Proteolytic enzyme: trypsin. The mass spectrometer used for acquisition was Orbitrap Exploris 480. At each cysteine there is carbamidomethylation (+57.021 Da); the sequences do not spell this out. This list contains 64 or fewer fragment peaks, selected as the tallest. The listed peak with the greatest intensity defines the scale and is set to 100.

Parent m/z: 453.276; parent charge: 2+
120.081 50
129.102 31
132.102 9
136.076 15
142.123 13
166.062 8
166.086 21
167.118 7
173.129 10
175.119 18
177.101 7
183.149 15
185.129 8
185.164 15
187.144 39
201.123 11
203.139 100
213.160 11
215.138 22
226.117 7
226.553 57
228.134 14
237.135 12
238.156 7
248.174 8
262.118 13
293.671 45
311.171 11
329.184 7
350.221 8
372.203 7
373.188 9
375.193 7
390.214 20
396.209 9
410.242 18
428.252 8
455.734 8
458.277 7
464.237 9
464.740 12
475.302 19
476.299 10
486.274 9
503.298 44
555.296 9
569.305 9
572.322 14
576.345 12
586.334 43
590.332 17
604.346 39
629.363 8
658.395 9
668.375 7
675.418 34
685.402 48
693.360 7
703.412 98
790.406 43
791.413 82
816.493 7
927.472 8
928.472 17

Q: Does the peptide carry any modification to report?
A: None to report.

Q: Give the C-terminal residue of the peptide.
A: Residue: alanine (A).

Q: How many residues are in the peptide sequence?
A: Residues: 8.

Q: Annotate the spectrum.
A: 203.139 is y2, 390.214 is b3, 503.298 is b4, 604.346 is b5, 703.412 is b6, 816.493 is b7, 185.129 is y2-H2O, 372.203 is b3-H2O, 373.188 is b3-NH3, 486.274 is b4-NH3, 586.334 is b5-H2O, 293.671 is b5-H2O²⁺, 685.402 is b6-H2O, 248.174 is a2, 475.302 is a4, 675.418 is a6, 173.129 is internal TV-CO, 185.164 is internal VL-CO, 187.144 is internal IT-CO, 201.123 is internal TV, 213.160 is internal VL, 215.138 is internal IT, 228.134 is internal NI, 262.118 is internal FN, 311.171 is internal NIT-H2O, 329.184 is internal NIT, 428.252 is internal NITV, 120.081 is immonium F

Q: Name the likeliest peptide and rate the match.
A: KFNITVLA [confident, 98%]

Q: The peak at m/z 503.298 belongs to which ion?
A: Identity of m/z 503.298: b4 - the first 4 residues (KFNI), charge 1+.

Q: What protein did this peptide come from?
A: ABC-type dipeptide transport system, periplasmic component (Ferpe_1837, H9UEE5), residues 289 to 296.

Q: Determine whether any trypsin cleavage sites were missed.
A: 1 found, after K1.

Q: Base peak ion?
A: The m/z 203.139 peak is y2, meaning the last 2 residues (LA), charge 1+.